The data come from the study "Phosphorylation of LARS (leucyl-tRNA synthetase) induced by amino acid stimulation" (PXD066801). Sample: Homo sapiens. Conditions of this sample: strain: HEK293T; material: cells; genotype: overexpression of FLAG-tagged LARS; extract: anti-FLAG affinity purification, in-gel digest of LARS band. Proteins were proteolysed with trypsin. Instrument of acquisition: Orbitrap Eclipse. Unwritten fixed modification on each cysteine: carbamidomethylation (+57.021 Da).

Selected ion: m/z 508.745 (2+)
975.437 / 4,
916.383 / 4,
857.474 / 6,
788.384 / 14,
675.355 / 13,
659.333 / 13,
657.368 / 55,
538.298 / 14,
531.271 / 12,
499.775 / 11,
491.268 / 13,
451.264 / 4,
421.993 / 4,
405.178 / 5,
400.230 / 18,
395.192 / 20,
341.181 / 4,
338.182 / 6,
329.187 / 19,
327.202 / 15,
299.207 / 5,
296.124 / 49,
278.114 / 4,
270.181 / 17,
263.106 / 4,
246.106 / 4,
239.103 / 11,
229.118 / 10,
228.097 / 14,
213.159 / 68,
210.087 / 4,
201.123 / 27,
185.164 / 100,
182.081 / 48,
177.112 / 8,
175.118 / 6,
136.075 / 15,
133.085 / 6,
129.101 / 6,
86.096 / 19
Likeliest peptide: DLEQMPQR - 99%
Molecular formula: C41H69N13O15S
Monoisotopic mass: 1015.4757 Da
Explained intensity: 18%
Bonds covered: 5 of 7
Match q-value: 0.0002
Residues whose order the peaks leave open: D1-L2, P6-Q7
What each peak is:
m/z 175.118: y1
m/z 400.230: y3
m/z 531.271: y4
m/z 659.333: y5
m/z 788.384: y6
m/z 229.118: b2
m/z 201.123: a2
m/z 86.096: immonium L/I